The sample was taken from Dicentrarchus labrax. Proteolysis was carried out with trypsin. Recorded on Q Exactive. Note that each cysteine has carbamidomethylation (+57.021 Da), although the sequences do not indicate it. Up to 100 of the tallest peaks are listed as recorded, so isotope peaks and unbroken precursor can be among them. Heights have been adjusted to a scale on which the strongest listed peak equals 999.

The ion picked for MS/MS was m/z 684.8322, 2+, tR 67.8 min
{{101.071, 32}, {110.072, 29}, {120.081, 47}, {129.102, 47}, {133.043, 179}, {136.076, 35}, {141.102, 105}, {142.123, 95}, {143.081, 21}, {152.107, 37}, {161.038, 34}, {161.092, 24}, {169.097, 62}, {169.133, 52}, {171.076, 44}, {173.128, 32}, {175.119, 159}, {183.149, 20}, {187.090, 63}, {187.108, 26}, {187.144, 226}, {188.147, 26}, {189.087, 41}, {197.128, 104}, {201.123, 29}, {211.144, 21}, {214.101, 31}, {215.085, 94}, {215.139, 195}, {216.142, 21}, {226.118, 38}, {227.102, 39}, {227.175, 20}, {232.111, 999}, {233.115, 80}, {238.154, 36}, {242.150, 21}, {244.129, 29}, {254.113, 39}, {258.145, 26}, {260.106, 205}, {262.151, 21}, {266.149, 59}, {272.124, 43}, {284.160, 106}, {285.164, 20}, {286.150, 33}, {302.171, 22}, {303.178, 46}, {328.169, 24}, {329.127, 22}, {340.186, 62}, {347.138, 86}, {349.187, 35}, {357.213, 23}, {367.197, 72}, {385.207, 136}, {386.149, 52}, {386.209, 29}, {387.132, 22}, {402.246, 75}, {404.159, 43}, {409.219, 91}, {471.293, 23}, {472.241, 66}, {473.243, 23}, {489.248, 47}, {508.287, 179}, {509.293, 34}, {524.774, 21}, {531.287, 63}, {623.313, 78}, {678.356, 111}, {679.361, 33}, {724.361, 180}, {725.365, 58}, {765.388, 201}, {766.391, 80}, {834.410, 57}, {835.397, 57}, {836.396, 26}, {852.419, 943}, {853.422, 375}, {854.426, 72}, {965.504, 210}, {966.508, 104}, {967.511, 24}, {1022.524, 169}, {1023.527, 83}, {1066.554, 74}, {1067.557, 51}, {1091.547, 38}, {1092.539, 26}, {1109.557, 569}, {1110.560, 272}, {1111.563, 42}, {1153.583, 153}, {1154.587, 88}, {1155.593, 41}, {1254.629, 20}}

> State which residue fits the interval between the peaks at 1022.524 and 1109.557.
The gap equals 87.033 and corresponds to serine (S), which has a residue mass of 87.032.

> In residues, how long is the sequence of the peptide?
Residues: 12.

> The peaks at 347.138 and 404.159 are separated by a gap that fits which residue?
Peak-to-peak difference 57.021; matches glycine (G), residue mass 57.021.

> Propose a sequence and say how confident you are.
CVSGLQTDVSFR
Assignment confidence: 99%
Alternatives: nothing close

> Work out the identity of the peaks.
175.119  y(1)
409.219  y(3)
508.287  y(4)
623.313  y(5)
724.361  y(6)
852.419  y(7)
965.504  y(8)
1022.524  y(9)
1109.557  y(10)
260.106  b(2)
347.138  b(3)
404.159  b(4)
834.410  y(7)-H2O
835.397  y(7)-NH3
1091.547  y(10)-H2O
329.127  b(3)-H2O
386.149  b(4)-H2O
133.043  a(1)
232.111  a(2)
169.097  int VS-H2O
187.108  int VS
226.118  int VSG-H2O
242.150  int LQ
244.129  int VSG
258.145  int SGL
357.213  int VSGL
101.071  Imm-Q
120.081  Imm-F
233.115  a(2) iso1
509.293  y(4) iso1
725.365  y(6) iso1
836.396  y(7)-NH3 iso1
853.422  y(7) iso1
854.426  y(7) iso2
966.508  y(8) iso1
967.511  y(8) iso2
1023.527  y(9) iso1
1110.560  y(10) iso1
1111.563  y(10) iso2

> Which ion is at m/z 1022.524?
At m/z 1022.524: y(9), corresponding to the last 9 residues (GLQTDVSFR), charge 1+.

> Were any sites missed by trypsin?
The peptide contains none.